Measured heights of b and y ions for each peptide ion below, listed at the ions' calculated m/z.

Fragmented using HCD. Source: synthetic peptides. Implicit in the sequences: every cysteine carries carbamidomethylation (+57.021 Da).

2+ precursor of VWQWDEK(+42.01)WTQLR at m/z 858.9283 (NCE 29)
175.119 27 y(1)+
286.155 65 b(2)+
288.203 24 y(2)+
414.214 32 b(3)+
416.262 22 y(3)+
517.309 36 y(4)+
600.293 13 b(4)+
703.389 55 y(5)+
716.354 13 y(10)++
873.494 29 y(6)+
1002.537 33 y(7)+
1117.564 63 y(8)+
1303.643 100 y(9)+
1431.702 34 y(10)+

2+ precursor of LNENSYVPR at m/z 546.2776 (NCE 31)
175.119 13 y(1)+
228.134 61 b(2)+
272.172 100 y(2)+
357.177 15 b(3)+
371.240 34 y(3)+
471.220 2 b(4)+
489.736 5 y(8)++
534.303 38 y(4)+
558.252 3 b(5)+
621.336 53 y(5)+
721.315 1 b(6)+
735.378 56 y(6)+
864.421 71 y(7)+
978.464 25 y(8)+

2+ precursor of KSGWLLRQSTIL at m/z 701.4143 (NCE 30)
132.102 7 y(1)+
216.134 19 b(2)+
245.186 19 y(2)+
273.156 4 b(3)+
346.234 2 y(3)+
421.256 2 b(7)++
459.235 9 b(4)+
485.285 6 b(8)++
528.801 15 b(9)++
561.324 12 y(5)+
565.340 24 y(9)++
572.319 12 b(5)+
579.325 88 b(10)++
635.867 100 b(11)++
685.403 8 b(6)+
717.425 20 y(6)+
830.509 25 y(7)+
841.504 6 b(7)+
943.594 24 y(8)+
969.563 3 b(8)+
1056.595 4 b(9)+
1129.673 8 y(9)+
1157.643 8 b(10)+
1186.694 18 y(10)+
1273.726 9 y(11)+

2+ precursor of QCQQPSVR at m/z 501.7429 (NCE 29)
175.119 9 y(1)+
229.640 2 y(4)++
274.187 2 y(2)+
289.096 10 b(2)+
361.219 5 y(3)+
417.155 11 b(3)+
437.714 2 y(7)++
458.272 100 y(4)+
545.214 1 b(4)+
586.331 19 y(5)+
714.389 24 y(6)+
874.420 6 y(7)+

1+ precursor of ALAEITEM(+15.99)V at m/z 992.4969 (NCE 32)
185.128 11 b(2)+
256.166 29 b(3)+
265.122 72 y(2)+
385.208 100 b(4)+
394.164 29 y(3)+
495.212 73 y(4)+
498.292 41 b(5)+
599.340 24 b(6)+
608.296 34 y(5)+
728.383 23 b(7)+

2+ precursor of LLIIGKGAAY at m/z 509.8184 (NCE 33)
182.081 20 y(1)+
227.175 100 b(2)+
253.118 6 y(2)+
340.192 1 y(7)++
340.259 17 b(3)+
381.177 2 y(4)+
396.734 2 y(8)++
509.272 24 y(5)+
566.293 75 y(6)+
679.377 72 y(7)+
695.481 1 b(7)+
766.519 2 b(8)+
792.461 51 y(8)+
837.556 2 b(9)+
905.545 6 y(9)+

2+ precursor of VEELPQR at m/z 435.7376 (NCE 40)
175.119 72 y(1)+
229.118 53 b(2)+
303.178 8 y(2)+
358.161 9 b(3)+
400.230 100 y(3)+
513.314 57 y(4)+
642.357 69 y(5)+
771.400 37 y(6)+

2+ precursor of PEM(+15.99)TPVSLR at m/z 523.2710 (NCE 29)
175.119 26 y(1)+
227.103 63 b(2)+
286.182 7 y(5)++
288.203 3 y(2)+
374.138 31 b(3)+
375.235 11 y(3)+
474.745 10 y(8)++
475.186 15 b(4)+
571.356 100 y(5)+
672.404 55 y(6)+
819.439 77 y(7)+
948.482 50 y(8)+

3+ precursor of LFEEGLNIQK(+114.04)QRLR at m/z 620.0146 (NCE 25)
261.160 16 b(2)+
390.202 3 b(3)+
471.783 1 y(6)++
519.245 1 b(4)+
528.325 1 y(7)++
585.347 5 y(8)++
641.889 3 y(9)++
670.399 22 y(10)++
734.921 30 y(11)++
799.442 100 y(12)++
872.976 26 y(13)++
916.477 1 b(8)+

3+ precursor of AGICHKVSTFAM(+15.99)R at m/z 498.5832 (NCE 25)
129.066 7 b(2)+
175.119 7 y(1)+
242.150 7 b(3)+
270.634 3 y(4)++
334.171 17 b(6)++
383.705 50 b(7)++
393.191 23 y(3)+
427.221 10 b(8)++
477.745 17 b(9)++
478.255 23 y(8)++
540.260 37 y(4)+
546.785 27 y(9)++
626.800 100 y(10)++
641.308 20 y(5)+
667.334 23 b(6)+
683.342 27 y(11)++
711.853 30 y(12)++
728.340 53 y(6)+
827.408 7 y(7)+

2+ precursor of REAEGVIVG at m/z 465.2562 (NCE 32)
175.108 28 y(2)+
486.231 4 b(4)+
543.252 22 b(5)+
642.321 100 b(6)+
755.405 95 b(7)+